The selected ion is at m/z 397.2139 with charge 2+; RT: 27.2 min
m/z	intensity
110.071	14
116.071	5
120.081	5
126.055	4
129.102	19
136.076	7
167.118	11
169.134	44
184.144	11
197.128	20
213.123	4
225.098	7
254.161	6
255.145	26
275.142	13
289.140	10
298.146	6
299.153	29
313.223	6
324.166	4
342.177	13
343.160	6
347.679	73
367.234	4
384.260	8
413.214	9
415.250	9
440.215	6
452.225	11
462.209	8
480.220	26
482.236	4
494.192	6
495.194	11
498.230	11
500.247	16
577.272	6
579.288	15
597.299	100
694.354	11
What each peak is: 110.071 is Imm-H | 169.134 is a2 | 197.128 is b2 | 225.098 is SH internal | 255.145 is y2 | 299.153 is y6++ | 324.166 is y3-H2O | 342.177 is y3 | 343.160 is PSAS internal | 347.679 is y7++ | 413.214 is y4 | 440.215 is PPSAS internal | 480.220 is PSASH internal | 482.236 is y5-H2O | 500.247 is y5 | 577.272 is PPSASH internal | 579.288 is y6-H2O | 597.299 is y6 | 694.354 is y7
Peptide candidates:
* VPPSASHV	99%
Chemical formula: C35H56N10O11 | Monoisotopic mass: 792.4130 Da | Precursor error: +0.3 ppm | Share of listed intensity explained: 71% | Bond coverage: 6 of 7 | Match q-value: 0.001 | Protein match: Ceruloplasmin (CP, P00450) | Position in protein: 502-509 | Organism: Homo sapiens | Observed mass: 792.413 Da

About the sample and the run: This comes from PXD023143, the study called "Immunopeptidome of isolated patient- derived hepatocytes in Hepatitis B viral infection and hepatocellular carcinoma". Derived from Homo sapiens. Sample conditions: extract: HLA-I bound peptides (immunoprecipitation). These are peptides measured without any protease digest. For these measurements the instrument was Orbitrap Fusion Lumos and fragmentation was done by HCD.